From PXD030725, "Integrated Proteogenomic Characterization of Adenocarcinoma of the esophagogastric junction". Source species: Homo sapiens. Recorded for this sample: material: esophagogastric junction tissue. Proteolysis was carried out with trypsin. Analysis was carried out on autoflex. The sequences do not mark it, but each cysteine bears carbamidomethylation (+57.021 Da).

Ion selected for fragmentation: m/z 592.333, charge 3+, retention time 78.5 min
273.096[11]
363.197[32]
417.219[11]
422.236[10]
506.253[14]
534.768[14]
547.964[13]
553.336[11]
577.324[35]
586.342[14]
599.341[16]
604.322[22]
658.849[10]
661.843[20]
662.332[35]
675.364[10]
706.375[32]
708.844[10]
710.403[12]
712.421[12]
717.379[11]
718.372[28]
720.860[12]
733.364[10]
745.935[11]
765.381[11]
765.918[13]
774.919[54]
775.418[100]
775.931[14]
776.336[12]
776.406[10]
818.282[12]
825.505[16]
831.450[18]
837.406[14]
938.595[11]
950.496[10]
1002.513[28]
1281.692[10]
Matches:
* LLLLDKELMETLTSR, 99%
PTMs: none
Chemical formula: C78H139N19O25S
Bonds covered: 10 of 14
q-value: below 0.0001
From protein: Microtubule-actin cross-linking factor 1, isoforms 1/2/3/4/5 (MACF1, Q9UPN3)
Protein's organism: Homo sapiens
Observed mass: 1773.977 Da
Marked peaks: 363.197: y3, 577.324: y5, 586.342: prec-H2O³⁺, 604.322: y10²⁺, 661.843: y11²⁺, 706.375: y6, 718.372: y12²⁺, 765.918: y13-H2O²⁺, 774.919: y13²⁺, 775.418: y13²⁺ M+1, 825.505: b7, 831.450: y14²⁺, 837.406: y7, 938.595: b8, 950.496: y8, 1281.692: b11-H2O